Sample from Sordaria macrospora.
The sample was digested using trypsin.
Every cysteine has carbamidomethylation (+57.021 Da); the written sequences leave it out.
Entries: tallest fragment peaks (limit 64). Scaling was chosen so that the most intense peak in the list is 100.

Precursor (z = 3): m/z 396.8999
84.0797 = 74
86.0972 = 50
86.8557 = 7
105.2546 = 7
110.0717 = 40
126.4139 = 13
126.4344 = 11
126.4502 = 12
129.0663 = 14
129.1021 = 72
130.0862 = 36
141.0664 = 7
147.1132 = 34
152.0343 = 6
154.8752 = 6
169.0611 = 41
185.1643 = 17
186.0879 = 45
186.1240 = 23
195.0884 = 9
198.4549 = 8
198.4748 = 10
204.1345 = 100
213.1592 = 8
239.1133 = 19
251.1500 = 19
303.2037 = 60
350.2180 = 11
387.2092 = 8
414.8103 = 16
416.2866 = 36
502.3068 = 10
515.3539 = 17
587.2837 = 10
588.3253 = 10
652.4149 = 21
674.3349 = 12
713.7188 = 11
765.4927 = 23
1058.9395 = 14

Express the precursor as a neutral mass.
The neutral mass is 1187.678 Da, from (m/z − 1.00728) × 3.

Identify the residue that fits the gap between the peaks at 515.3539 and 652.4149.
The observed gap, 137.0610, agrees with the residue mass of histidine (H), 137.0589.

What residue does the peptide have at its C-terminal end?
K (lysine).

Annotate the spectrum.
ion	m/z
imm. K-NH3	84.0797
imm. L/I	86.0972
imm. H	110.0717
y1-H2O	129.1021
y1-NH3	130.0862
y1	147.1132
b2-NH3	169.0611
int(VI-CO)	185.1643
b2	186.0879
y2-H2O	186.1240
y2	204.1345
int(VI)	213.1592
int(TH)	239.1133
int(HL)	251.1500
y3	303.2037
int(LHV)	350.2180
b7++	387.2092
y4	416.2866
y9++	502.3068
y5	515.3539
y6	652.4149
b6	674.3349
y7	765.4927

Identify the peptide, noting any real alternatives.
GQTHLHVIVGK (prob. 0.99)

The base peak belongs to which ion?
The signal at m/z 204.1345 is annotated y2: the last 2 residues (GK), charge 1+.

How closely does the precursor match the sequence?
Error in ppm: +0.3 (calculated m/z 396.8998).

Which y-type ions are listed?
y1, y2, y3, y4, y5, y6, y7 and y9.

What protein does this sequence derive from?
Smr domain-containing protein (SMACR_06715, A0A8S8ZFB7), residues 123 to 133.